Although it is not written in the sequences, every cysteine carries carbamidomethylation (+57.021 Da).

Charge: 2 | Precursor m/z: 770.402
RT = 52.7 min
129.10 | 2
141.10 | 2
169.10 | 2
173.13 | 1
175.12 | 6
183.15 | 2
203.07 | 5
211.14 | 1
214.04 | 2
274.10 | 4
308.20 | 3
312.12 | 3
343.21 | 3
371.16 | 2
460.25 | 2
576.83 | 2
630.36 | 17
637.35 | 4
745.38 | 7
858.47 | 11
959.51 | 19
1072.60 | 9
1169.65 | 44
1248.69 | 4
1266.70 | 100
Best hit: SDAPPLTLDGIK[Acetyl]DR, probability 99%
Mods: acetylation on K12; Theoretical neutral mass: 1538.7940 Da; Explained intensity: 95%; Backbone bonds with an ion: 10 of 13; Source protein: Acyl carrier protein, mitochondrial (Ndufab1, Q9CR21); Position in protein: 69-82; Species: Mus musculus; Observed mass: 1538.789 Da; Termini: one end was not made by the enzyme; Residues whose order the peaks leave open: S1-D2, G10-I11, K12-D13
Fragment assignments: 141.10 int AP-CO; 169.10 int AP; 175.12 y1; 183.15 int PL-CO; 203.07 b2; 211.14 int PL; 274.10 b3; 308.20 int PPL; 371.16 b4; 460.25 y3; 630.36 y5; 637.35 int PPLTLD; 745.38 y6; 858.47 y7; 959.51 y8; 1072.60 y9; 1169.65 y10; 1248.69 y11-H2O; 1266.70 y11

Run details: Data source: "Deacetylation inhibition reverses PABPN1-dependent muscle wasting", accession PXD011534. Organism of origin: Mus musculus. Experimental condition: genotype: PABPN1 knockdown (shRNA); extract: acetyl-lysine peptide enrichment. Protein cleavage by trypsin. The mass spectrometer was Q Exactive.